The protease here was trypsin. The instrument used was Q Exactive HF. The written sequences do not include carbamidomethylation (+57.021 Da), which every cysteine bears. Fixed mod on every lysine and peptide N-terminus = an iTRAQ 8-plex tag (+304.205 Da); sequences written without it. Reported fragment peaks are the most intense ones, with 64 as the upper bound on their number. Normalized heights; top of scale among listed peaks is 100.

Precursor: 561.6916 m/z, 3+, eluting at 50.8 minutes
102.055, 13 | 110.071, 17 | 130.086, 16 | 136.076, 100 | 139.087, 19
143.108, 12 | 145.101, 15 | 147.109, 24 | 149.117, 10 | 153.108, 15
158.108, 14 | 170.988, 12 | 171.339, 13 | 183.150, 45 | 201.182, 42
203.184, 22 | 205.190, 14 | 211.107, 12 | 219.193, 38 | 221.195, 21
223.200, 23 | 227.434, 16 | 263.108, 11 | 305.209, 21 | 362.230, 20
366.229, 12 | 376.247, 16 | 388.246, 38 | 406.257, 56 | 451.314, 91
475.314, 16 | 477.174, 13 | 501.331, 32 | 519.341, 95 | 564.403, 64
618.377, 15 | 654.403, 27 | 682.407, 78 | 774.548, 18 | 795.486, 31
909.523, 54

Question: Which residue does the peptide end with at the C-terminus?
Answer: K, that is, lysine.

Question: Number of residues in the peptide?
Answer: Number of residues: 9.

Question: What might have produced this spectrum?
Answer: TIYLNPLLK
Match probability: 99%

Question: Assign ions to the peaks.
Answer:
m/z 136.08: imm(Y)
m/z 305.21: whole tag
m/z 406.26: b1
m/z 451.31: y1
m/z 501.33: y6 2+
m/z 519.34: b2
m/z 564.40: y2
m/z 654.40: a3
m/z 682.41: b3
m/z 774.55: y4
m/z 795.49: b4
m/z 909.52: b5

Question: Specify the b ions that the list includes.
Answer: b1, b2, b3, b4 and b5.

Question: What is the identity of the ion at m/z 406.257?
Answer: m/z 406.257 is due to b1, that is, the first residue (T), charge 1+.

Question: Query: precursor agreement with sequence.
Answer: The theoretical m/z is 561.6937, which gives an error of -3.7 ppm.